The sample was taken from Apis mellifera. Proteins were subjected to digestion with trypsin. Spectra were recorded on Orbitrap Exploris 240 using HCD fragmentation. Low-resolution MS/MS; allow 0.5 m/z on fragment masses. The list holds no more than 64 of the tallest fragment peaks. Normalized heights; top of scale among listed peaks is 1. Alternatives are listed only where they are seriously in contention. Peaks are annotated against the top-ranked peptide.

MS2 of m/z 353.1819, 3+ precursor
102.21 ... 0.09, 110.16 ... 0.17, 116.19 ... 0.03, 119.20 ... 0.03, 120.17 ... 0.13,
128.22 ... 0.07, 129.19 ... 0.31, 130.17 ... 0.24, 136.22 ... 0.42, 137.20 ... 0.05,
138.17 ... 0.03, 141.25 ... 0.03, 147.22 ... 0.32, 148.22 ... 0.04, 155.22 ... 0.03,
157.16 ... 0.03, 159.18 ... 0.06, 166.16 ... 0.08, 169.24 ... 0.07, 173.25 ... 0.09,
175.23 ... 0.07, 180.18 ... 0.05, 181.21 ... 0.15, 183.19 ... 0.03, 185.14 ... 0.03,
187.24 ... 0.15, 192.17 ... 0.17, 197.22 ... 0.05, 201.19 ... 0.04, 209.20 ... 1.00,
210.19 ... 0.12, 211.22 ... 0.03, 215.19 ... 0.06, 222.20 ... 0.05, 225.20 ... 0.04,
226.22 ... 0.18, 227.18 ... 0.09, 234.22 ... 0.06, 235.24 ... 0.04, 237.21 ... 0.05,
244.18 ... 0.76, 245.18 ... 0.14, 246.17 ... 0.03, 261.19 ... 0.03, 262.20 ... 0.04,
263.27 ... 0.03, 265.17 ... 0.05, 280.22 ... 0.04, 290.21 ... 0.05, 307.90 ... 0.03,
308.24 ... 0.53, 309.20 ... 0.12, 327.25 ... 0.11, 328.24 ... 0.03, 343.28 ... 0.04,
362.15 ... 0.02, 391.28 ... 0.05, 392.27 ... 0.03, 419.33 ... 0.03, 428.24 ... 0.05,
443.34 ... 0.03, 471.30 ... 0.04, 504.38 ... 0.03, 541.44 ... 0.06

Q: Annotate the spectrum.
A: H immonium at 110.16; y1-H2O at 129.19; Y immonium at 136.22; y1 at 147.22; a2 at 181.21; b2 at 209.20; y2-H2O at 226.22; y2 at 244.18; b3 at 308.24; y3 at 343.28; b4 at 471.30

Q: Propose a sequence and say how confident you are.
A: AHVYEDVPK
Assignment confidence: 0.98
Runners-up: nothing close